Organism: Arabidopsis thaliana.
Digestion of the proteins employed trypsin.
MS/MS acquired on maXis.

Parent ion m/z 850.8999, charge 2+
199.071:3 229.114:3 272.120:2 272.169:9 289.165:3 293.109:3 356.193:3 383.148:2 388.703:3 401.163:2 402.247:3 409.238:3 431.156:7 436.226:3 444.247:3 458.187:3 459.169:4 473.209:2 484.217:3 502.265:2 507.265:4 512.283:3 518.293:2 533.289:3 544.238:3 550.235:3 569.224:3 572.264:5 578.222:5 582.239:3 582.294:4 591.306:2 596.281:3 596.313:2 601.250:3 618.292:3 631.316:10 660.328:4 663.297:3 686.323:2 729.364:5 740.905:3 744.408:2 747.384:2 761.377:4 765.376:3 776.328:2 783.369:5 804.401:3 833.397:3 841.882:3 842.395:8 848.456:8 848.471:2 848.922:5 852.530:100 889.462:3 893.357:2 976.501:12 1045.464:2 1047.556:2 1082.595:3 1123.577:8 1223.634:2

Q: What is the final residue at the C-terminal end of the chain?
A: Arginine (R)

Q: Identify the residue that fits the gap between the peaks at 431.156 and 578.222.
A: The step is 147.066; phenylalanine (F) has residue mass 147.068 and matches it.

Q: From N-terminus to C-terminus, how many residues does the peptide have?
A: 13 residues.

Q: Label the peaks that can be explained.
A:
289.165	y2
402.247	y3
660.328	y5
761.377	y6
889.462	y7
976.501	y8
1123.577	y9
431.156	b3
578.222	b4
841.882	prec-H2O++
842.395	prec-NH3++

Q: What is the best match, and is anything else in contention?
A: EDWFFSKTEELNR
Est. probability: 99%